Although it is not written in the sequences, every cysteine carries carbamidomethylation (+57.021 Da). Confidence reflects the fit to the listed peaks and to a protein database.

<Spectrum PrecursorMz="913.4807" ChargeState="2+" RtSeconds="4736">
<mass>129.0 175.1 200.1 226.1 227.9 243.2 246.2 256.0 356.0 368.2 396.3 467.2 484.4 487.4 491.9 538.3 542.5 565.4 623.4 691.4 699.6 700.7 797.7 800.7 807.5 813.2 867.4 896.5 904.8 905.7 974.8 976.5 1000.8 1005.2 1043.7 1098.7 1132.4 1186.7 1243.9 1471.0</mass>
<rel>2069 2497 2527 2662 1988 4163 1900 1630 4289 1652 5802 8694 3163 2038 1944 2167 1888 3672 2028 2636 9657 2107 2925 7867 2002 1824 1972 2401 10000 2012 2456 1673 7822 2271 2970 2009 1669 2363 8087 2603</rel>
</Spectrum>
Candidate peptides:
1. QNLGAVGWSLTPDQIAR (99%)
Elemental formula: C80H128N24O25
Share of listed intensity explained: 67%
Cleavages seen: 11 of 16
Observed mass: 1824.947 Da
Residues the ladder does not order: Q1-N2, G4-A5, S9-L10, P12-D13, Q14-I15
Peak labels: parent-H2O++ 904.8; y6 699.6; b5-NH3 467.2; y11 1243.9; y7 800.7; y9 1000.8; b4-NH3 396.3; b2 243.2; b6-H2O 565.4; b5 484.4; b2-NH3 226.1; y14 1471.0; y1 175.1; b9-NH3 or y8-NH3 896.5; y10 1186.7; y6 13C 700.7; y4 487.4; b7-NH3 623.4; y9-H2O++ 491.9; y2 246.2

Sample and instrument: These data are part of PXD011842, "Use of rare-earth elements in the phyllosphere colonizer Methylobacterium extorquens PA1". The sample analysed here came from Methylorubrum extorquens PA1. Experimental condition: strain: PA1; material: bacterial cells. Peptides were generated by digestion with trypsin. Spectra were acquired by HCD fragmentation; the instrument was Orbitrap Fusion. Fragment masses are of low resolution, good to about 0.5 m/z.